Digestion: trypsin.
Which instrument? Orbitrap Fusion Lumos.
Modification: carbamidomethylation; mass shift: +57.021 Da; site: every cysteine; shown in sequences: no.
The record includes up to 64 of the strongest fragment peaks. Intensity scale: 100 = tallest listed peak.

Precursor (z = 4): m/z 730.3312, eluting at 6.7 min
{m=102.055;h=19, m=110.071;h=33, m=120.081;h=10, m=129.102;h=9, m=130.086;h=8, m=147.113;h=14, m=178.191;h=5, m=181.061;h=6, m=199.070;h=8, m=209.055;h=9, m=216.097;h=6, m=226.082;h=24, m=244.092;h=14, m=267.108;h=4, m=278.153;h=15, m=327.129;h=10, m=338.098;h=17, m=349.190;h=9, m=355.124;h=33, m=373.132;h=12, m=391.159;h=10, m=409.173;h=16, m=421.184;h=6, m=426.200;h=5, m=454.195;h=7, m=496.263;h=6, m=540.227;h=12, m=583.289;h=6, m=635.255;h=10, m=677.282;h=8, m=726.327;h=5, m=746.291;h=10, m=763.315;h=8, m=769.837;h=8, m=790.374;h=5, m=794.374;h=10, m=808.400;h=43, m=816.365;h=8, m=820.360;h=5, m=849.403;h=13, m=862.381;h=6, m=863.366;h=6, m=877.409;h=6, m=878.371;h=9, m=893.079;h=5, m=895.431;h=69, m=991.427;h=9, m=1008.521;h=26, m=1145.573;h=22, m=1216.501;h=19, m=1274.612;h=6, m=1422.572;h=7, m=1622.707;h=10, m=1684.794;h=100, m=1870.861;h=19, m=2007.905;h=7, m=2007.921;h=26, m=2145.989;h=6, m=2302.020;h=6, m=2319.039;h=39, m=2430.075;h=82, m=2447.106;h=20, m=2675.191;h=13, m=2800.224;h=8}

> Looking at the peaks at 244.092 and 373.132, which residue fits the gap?
The gap comes to 129.040. The residue that fits is glutamate (E), residue mass 129.043.

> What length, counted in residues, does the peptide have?
Residue count: 26.

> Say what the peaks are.
147.11 is y(1) +K | 278.15 is y(2) +M | 349.19 is y(3) +A | 496.26 is y(4) +F | 583.29 is y(5) +S | 808.40 is y(7) +PQ | 895.43 is y(8) +S | 1008.52 is y(9) +L | 1145.57 is y(10) +H | 1274.61 is y(11) +E | 794.37 is y(14)++ +PSE | 1684.79 is y(15) +P | 1870.86 is y(17) +GE | 2007.92 is y(18) +H | 2319.04 is y(21) +SSH | 2447.11 is y(22) +Q | 816.37 is y(22)+++ | 849.40 is y(23)+++ +V | 2675.19 is y(24) +E | 244.09 is b(2) +EN | 373.13 is b(3) +E | 129.10 is y(1)-H2O | 130.09 is y(1)-NH3 | 2302.02 is y(21)-NH3 | 2430.08 is y(22)-NH3 | 226.08 is b(2)-H2O | 355.12 is b(3)-H2O | 454.20 is b(4)-H2O | 1216.50 is b(11)-H2O | 878.37 is b(16)-H2O++ | 102.06 is a(1) | 216.10 is a(2) | 267.11 is internal-EH | 421.18 is internal-HGEP | 540.23 is internal-PPSEE | 677.28 is internal-PPSEEH | 110.07 is immonium H | 120.08 is immonium F

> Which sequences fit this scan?
ENEVQSSHHGEPPSEEHLSPQSFAMK
Confidence: confident, 99%

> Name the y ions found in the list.
y1, y2, y3, y4, y5, y7, y8, y9, y10, y11, y14, y15, y17, y18, y21, y22, y23 and y24.

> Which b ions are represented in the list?
b2 and b3.

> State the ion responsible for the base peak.
Assignment for m/z 1684.794: y(15), i.e. the last 15 residues (PPSEEHLSPQSFAMK), charge 1+.

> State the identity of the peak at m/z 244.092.
The peak at m/z 244.092 is b(2): the first 2 residues (EN), charge 1+.